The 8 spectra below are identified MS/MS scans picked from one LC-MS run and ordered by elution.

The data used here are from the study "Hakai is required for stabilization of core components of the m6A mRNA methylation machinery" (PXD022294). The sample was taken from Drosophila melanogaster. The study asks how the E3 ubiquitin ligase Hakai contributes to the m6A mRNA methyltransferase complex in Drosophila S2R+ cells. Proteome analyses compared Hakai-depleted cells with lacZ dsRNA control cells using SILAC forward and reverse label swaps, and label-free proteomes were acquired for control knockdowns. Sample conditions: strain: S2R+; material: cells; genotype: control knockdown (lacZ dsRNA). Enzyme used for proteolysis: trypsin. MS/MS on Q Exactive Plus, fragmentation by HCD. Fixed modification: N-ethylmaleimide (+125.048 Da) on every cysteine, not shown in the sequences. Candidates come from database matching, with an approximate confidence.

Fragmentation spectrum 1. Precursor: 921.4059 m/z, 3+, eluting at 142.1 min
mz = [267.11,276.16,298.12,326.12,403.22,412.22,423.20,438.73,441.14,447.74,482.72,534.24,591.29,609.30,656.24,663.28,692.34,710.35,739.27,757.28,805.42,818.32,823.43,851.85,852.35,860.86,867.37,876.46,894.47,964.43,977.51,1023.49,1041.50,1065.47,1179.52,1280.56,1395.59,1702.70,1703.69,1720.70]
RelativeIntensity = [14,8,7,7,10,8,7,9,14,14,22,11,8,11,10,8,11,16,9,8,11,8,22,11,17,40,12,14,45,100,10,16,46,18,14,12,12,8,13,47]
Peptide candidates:
- EHGVSVTLAM[Oxidation]PCDTNTPGFEEEEK with an M+1 precursor (confidence 0.99)
Explained intensity: 98%
Source protein: 3-dehydrosphinganine reductase (Kdsr, Q9VBU5)
Species: Drosophila melanogaster
Explained peaks: 276.16 (y2); 534.24 (y4); 663.28 (y5); 867.37 (y7); 964.43 (y8); 482.72 (y8(2+)); 1065.47 (y9); 1179.52 (y10); 1280.56 (y11); 1395.59 (y12); 1720.70 (y14); 860.86 (y14(2+)); 267.11 (b2); 423.20 (b4); 609.30 (b6); 710.35 (b7); 823.43 (b8); 412.22 (b8(2+)); 894.47 (b9); 447.74 (b9(2+)); 1041.50 (b10); 1702.70 (y14-H2O); 1703.69 (y14-NH3); 851.85 (y14-H2O(2+)); 852.35 (y14-NH3(2+)); 591.29 (b6-H2O); 692.34 (b7-H2O); 805.42 (b8-H2O); 403.22 (b8-H2O(2+)); 876.46 (b9-H2O); 438.73 (b9-H2O(2+)); 977.51 (b10-CH4SO); 1023.49 (b10-H2O); 298.12 (internal PC-CO); 326.12 (internal PC); 441.14 (internal PCD); 656.24 (internal PCDTN); 757.28 (internal PCDTNT)

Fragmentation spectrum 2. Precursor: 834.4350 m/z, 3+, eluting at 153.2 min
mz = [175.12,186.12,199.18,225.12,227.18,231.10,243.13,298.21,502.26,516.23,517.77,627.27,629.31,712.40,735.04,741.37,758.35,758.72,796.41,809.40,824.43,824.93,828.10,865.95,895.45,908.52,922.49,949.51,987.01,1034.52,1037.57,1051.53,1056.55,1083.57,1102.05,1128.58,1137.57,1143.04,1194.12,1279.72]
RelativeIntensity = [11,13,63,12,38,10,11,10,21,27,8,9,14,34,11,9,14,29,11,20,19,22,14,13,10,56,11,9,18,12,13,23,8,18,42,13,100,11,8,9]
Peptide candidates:
- LLATEELLHSLRNDYKAQEEK with an M+1 precursor (confidence 0.90)
Explained intensity: 61%
Source protein: Golgin-245 (Golgin245, Q9W1R3)
Species: Drosophila melanogaster
Explained peaks: 895.45 (y7); 809.40 (y13(2+)); 865.95 (y14(2+)); 922.49 (y15(2+)); 987.01 (y16(2+)); 1051.53 (y17(2+)); 1102.05 (y18(2+)); 735.04 (y18(3+)); 1137.57 (y19(2+)); 758.72 (y19(3+)); 1194.12 (y20(2+)); 796.41 (y20(3+)); 227.18 (b2); 298.21 (b3); 516.23 (y4-NH3); 1128.58 (y19-H2O(2+)); 199.18 (a2); 828.10 (precursor-H2O(3+)); 225.12 (internal EL-H2O); 231.10 (internal TE); 243.13 (internal EL)

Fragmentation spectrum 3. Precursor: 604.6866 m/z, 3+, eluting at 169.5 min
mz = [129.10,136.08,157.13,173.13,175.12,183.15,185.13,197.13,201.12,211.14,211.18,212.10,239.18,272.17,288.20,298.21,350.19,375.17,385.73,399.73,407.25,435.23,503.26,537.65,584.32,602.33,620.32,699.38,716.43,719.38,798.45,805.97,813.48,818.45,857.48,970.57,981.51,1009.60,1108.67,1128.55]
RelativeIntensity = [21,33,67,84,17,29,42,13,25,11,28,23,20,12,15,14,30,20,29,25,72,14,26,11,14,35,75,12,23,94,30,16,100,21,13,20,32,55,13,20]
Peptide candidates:
- SIPNYKVPVPISVELR with an M+1 precursor (confidence 0.90)
Explained intensity: 44%
Explained peaks: 175.12 (y1); 288.20 (y2); 716.43 (y6); 813.48 (y7); 407.25 (y7(2+)); 1009.60 (y9); 1108.67 (y10); 805.97 (y14(2+)); 537.65 (y14(3+)); 201.12 (b2); 173.13 (a2); 375.17 (internal PNY); 503.26 (internal PNYK); 602.33 (internal PNYKV); 699.38 (internal PNYKVP); 136.08 (imm Y)

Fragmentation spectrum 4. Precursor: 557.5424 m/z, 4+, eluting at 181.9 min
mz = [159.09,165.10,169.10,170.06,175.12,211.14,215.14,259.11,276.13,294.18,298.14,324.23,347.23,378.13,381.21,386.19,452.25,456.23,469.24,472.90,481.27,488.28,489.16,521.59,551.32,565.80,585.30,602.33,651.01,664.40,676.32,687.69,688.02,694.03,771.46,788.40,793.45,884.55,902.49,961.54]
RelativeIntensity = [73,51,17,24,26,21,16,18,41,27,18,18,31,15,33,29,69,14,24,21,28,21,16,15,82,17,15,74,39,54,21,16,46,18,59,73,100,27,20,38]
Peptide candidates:
- FQDDFLKEKNPAEIVASFK with an M+1 precursor (confidence 0.90)
Explained intensity: 46%
Source protein: Lysine-specific demethylase 5 (Kdm5, Q9VMJ7)
Species: Drosophila melanogaster
Explained peaks: 294.18 (y2); 381.21 (y3); 452.25 (y4); 551.32 (y5); 664.40 (y6); 793.45 (y7); 961.54 (y9); 481.27 (y9(2+)); 651.01 (y17(3+)); 276.13 (b2); 521.59 (b13(3+)); 259.11 (b2-NH3); 489.16 (b4-NH3); 169.10 (internal PA); 298.14 (internal PAE); 378.13 (internal DDF); 469.24 (internal EKNP)

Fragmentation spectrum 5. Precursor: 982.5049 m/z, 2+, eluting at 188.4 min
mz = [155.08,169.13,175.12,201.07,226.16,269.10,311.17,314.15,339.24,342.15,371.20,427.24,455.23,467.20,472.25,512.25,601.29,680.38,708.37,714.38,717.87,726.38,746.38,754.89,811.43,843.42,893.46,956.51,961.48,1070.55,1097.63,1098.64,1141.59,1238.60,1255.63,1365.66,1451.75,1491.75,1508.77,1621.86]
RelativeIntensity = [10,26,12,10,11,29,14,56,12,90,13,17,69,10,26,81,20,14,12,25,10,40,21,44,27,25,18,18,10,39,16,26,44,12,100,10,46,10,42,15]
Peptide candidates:
- CILGPVNANLELETSHK with an M+1 precursor (confidence 0.99)
Explained intensity: 86%
Source protein: Presequence protease, mitochondrial (CG3107, Q9V9E3)
Species: Drosophila melanogaster
Explained peaks: 371.20 (y3); 472.25 (y4); 601.29 (y5); 714.38 (y6); 843.42 (y7); 956.51 (y8); 1070.55 (y9); 1141.59 (y10); 1255.63 (y11); 1451.75 (y13); 726.38 (y13(2+)); 1508.77 (y14); 754.89 (y14(2+)); 1621.86 (y15); 811.43 (y15(2+)); 342.15 (b2); 455.23 (b3); 512.25 (b4); 708.37 (b6); 893.46 (b8); 1491.75 (b13); 1238.60 (y11-NH3); 717.87 (y13-NH3(2+)); 746.38 (y14-NH3(2+)); 201.07 (a1); 314.15 (a2); 427.24 (a3); 680.38 (a6); 155.08 (internal GP); 311.17 (internal PVN)

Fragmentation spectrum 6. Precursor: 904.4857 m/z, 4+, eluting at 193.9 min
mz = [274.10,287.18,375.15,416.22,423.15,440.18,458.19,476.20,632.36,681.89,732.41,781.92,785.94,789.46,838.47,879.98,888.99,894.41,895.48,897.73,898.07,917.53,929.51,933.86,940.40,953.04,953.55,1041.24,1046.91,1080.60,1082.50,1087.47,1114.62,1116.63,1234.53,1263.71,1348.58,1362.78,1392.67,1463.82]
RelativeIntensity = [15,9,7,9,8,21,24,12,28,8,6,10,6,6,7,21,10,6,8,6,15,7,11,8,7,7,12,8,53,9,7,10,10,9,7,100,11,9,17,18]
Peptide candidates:
- SGETTPELAVNRQPSAAASGLLTVPSFSTLQSLRK with an M+1 precursor (confidence 0.85)
Explained intensity: 59%
Source protein: Uncharacterized protein DmX (Rbcn-3A, Q24593)
Species: Drosophila melanogaster
Explained peaks: 1263.71 (y11); 632.36 (y11(2+)); 1362.78 (y12); 681.89 (y12(2+)); 1463.82 (y13); 732.41 (y13(2+)); 917.53 (y17(2+)); 953.04 (y18(2+)); 933.86 (y27(3+)); 1046.91 (y30(3+)); 1080.60 (y31(3+)); 274.10 (b3); 375.15 (b4); 476.20 (b5); 458.19 (b5-H2O); 1082.50 (b11-NH3); 953.55 (y18(2+) isotope)

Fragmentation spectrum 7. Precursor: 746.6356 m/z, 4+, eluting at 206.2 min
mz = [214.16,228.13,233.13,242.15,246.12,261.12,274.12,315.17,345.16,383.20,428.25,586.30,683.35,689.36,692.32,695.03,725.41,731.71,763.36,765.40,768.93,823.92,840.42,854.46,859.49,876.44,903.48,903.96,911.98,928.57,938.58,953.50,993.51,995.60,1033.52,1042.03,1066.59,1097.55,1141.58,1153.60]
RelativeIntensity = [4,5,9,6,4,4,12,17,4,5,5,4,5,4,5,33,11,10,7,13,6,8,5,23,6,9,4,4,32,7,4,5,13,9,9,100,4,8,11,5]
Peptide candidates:
- SVQLSWAQPYDGNSPLDRYIIEFKR with an M+1 precursor (confidence 0.90)
Explained intensity: 73%
Explained peaks: 725.41 (y11(2+)); 768.93 (y12(2+)); 854.46 (y14(2+)); 911.98 (y15(2+)); 993.51 (y16(2+)); 1042.03 (y17(2+)); 695.03 (y17(3+)); 1141.58 (y19(2+)); 315.17 (b3); 428.25 (b4); 1033.52 (y17-NH3(2+)); 1097.55 (y18-NH3(2+)); 683.35 (b6-H2O); 214.16 (internal QL-CO); 228.13 (internal VQ); 233.13 (internal PY-CO); 242.15 (internal QL); 246.12 (internal SW-CO); 261.12 (internal PY); 274.12 (internal SW); 345.16 (internal SWA)

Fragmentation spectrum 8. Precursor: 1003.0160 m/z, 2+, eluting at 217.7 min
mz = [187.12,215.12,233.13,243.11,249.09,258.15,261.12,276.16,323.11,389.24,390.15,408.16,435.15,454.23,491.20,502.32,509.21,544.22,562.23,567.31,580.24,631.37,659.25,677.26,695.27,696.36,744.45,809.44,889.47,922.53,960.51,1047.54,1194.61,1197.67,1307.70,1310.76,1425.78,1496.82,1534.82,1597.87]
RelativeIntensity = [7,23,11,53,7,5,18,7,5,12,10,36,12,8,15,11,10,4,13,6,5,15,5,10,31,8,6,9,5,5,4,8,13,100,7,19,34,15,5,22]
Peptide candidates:
- [Acetyl]-AFM[Oxidation]TADLPNELIELLEK (confidence 0.85)
Precursor error: +2.4 ppm
Explained intensity: 84%
Source protein: Clathrin heavy chain (Chc, P29742)
Species: Drosophila melanogaster
Explained peaks: 276.16 (y2); 389.24 (y3); 502.32 (y4); 631.37 (y5); 744.45 (y6); 1197.67 (y10); 1310.76 (y11); 1425.78 (y12); 1496.82 (y13); 1597.87 (y14); 261.12 (b2); 408.16 (b3); 509.21 (b4); 580.24 (b5); 695.27 (b6); 258.15 (y2-H2O); 243.11 (b2-H2O); 390.15 (b3-H2O); 491.20 (b4-H2O); 562.23 (b5-H2O); 677.26 (b6-H2O); 233.13 (a2); 249.09 (internal M[Oxidation]T); 435.15 (internal M[Oxidation]TAD); 454.23 (internal LPNE); 567.31 (internal PNELI); 696.36 (internal PNELIE)